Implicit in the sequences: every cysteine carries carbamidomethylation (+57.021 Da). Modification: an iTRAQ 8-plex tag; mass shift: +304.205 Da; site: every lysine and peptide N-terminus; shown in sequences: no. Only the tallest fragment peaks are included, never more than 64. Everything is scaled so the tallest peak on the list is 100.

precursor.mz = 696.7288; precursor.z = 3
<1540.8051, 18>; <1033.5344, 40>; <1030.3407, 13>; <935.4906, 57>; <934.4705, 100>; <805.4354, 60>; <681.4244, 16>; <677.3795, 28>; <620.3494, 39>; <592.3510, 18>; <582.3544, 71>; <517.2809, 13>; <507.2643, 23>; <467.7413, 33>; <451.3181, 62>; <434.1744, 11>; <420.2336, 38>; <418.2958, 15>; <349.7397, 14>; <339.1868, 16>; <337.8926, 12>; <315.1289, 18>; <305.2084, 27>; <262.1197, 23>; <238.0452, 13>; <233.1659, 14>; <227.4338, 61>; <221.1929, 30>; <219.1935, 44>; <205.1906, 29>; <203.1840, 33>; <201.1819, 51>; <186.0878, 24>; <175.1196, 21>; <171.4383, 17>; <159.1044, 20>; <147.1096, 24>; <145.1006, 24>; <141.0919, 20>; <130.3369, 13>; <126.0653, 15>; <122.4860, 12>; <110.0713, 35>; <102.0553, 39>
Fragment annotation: 451.3181 is y1 +K, 582.3544 is y2 +M, 681.4244 is y3 +V, 420.2336 is b1 +D, 507.2643 is b2 +S, 620.3494 is b3 +L, 677.3795 is b4 +G, 805.4354 is b5 +Q, 934.4705 is b6 +E, 1033.5344 is b7 +V, 592.3510 is a3, 315.1289 is internal GQE, 102.0553 is imm E, 305.2084 is intact tag
Interpretation: DSLGQEVLFNVMK, highly likely
Mods: only the fixed ones | Molecular formula: C79[13C]14H154N22[15N]2O27S | Theoretical neutral mass: 2087.1546 Da | Explained intensity: 44% | Bond coverage: 10 of 12 | Stretches of unproven order: L8-N10

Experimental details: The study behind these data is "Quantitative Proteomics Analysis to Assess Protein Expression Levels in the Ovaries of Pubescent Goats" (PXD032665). The sample derives from Capra hircus. Experimental condition: strain: Anhui white goat; material: ovary; itraq mix: prepubertal and pubertal ovaries. Protease used: trypsin. Instrument of acquisition: Q Exactive HF.